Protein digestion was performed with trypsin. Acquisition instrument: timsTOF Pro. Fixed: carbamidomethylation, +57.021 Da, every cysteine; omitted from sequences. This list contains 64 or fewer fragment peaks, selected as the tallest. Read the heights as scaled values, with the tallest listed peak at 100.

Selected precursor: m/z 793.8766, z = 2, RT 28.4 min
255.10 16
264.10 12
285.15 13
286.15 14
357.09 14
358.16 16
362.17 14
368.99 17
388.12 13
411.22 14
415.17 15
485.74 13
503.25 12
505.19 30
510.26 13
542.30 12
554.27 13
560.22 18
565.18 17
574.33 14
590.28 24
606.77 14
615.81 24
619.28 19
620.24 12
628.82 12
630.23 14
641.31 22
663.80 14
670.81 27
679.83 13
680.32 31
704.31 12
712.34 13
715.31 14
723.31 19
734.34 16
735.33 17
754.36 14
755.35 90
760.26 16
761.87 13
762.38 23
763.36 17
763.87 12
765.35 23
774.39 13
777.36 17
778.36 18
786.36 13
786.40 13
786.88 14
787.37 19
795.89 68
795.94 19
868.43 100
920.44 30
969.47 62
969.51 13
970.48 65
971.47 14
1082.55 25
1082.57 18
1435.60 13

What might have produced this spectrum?
VEEM[+15.9949]LTLNETYTK
Assignment confidence: 99%

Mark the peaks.
y3 (411.22) | y5 (641.31) | y6 (755.35) | y7 (868.43) | y8 (969.47) | y9 (1082.57) | y11++ (679.83) | b3 (358.16) | b4 (505.19) | y11-H2O++ (670.81) | y12-H2O++ (735.33) | b5-CH4SO (554.27) | internal M[+15.9949]LT (362.17) | y8 isotope (970.48)

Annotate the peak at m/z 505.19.
The ion b4 accounts for m/z 505.19: the first 4 residues (VEEM), charge 1+.

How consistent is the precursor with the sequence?
With a calculated m/z of 793.8845, the error comes to -10.0 ppm.

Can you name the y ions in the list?
y3, y5, y6, y7, y8, y9 and y11.

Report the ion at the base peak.
Ion y7 is the peak at m/z 868.43: the last 7 residues (LNETYTK), charge 1+.